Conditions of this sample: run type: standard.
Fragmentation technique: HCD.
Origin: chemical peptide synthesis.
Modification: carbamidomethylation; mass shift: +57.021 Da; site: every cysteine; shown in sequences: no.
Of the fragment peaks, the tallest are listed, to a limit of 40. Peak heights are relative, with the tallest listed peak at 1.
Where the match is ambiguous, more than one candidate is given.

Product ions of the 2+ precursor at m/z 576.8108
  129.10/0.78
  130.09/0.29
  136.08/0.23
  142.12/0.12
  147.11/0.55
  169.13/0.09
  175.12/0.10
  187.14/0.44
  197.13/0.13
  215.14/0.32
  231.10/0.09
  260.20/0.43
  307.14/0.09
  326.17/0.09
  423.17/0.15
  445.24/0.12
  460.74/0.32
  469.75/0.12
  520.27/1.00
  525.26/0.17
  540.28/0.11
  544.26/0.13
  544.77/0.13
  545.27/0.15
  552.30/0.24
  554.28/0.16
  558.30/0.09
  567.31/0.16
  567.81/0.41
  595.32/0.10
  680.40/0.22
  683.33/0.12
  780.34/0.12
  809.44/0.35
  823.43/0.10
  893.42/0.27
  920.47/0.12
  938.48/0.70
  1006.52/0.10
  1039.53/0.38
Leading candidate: LTEEKYELK
How sure: high, 99%
Not ruled out: none in contention
Modifications: none; Monoisotopic mass: 1151.6074 Da; Mass error: -0.3 ppm; Observed mass: 1151.607 Da
Fragment assignments:
  129.10/0.78 y1-H2O+
  130.09/0.29 y1-NH3+
  136.08/0.23 immonium Y
  142.12/0.12 unknown
  147.11/0.55 y1+
  169.13/0.09 unknown
  175.12/0.10 unknown
  187.14/0.44 a2+
  197.13/0.13 b2-H2O+
  215.14/0.32 b2+
  231.10/0.09 int(TE)
  260.20/0.43 y2+
  307.14/0.09 unknown
  326.17/0.09 b3-H2O+
  423.17/0.15 unknown
  445.24/0.12 unknown
  460.74/0.32 y7-H2O++
  469.75/0.12 y7++
  520.27/1.00 y8++
  525.26/0.17 unknown
  540.28/0.11 unknown
  544.26/0.13 unknown
  544.77/0.13 unknown
  545.27/0.15 unknown
  552.30/0.24 y4+
  554.28/0.16 unknown
  558.30/0.09 unknown
  567.31/0.16 unknown
  567.81/0.41 precursor-H2O++
  595.32/0.10 unknown
  680.40/0.22 y5+
  683.33/0.12 unknown
  780.34/0.12 unknown
  809.44/0.35 y6+
  823.43/0.10 unknown
  893.42/0.27 b7+
  920.47/0.12 y7-H2O+
  938.48/0.70 y7+
  1006.52/0.10 unknown
  1039.53/0.38 y8+